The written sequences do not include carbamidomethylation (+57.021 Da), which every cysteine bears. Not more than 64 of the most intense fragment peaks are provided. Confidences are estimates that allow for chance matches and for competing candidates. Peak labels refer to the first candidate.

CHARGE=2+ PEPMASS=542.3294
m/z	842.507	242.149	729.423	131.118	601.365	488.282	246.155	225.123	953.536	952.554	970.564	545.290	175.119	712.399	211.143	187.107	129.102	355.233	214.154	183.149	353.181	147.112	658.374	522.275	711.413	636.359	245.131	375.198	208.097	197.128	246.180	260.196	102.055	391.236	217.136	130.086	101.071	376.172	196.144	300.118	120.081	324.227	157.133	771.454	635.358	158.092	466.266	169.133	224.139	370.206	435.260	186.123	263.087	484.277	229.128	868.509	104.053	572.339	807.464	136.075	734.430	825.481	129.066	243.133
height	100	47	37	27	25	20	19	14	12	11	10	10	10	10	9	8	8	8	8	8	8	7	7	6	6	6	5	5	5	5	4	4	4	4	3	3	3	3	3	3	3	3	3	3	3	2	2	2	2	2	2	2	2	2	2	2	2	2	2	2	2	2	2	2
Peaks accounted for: 175.119 is y1 +R; 246.155 is y2 +A; 375.198 is y3 +E; 488.282 is y4 +L; 601.365 is y5 +I; 729.423 is y6 +Q; 842.507 is y7 +L; 970.564 is y8 +Q; 242.149 is b2 +IQ; 355.233 is b3 +L; 158.092 is y1-NH3; 229.128 is y2-NH3; 711.413 is y6-H2O; 712.399 is y6-NH3; 825.481 is y7-NH3; 952.554 is y8-H2O; 953.536 is y8-NH3; 224.139 is b2-H2O; 225.123 is b2-NH3; 466.266 is b4-NH3; 214.154 is a2; 243.133 is LE internal; 370.206 is QLQ internal; 484.277 is QILE internal; 101.071 is imm(Q); 102.055 is imm(E)
Suggested sequence: IQLQILEAR (confidence 99%)
Modified residues: none
Intensity explained: 67%
Bonds covered: 8 of 8
Protein: Tandem C2 domains nuclear protein (TC2N, Q8N9U0)
Protein positions: 368-376

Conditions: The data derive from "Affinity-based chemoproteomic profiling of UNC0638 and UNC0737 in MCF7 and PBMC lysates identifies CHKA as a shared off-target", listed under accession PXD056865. The sample originates from Homo sapiens. Cleaved with trypsin. MS/MS acquired on Q Exactive. Peaks come from MaxQuant's processed lists, in which most multiply charged fragments are given as 1+.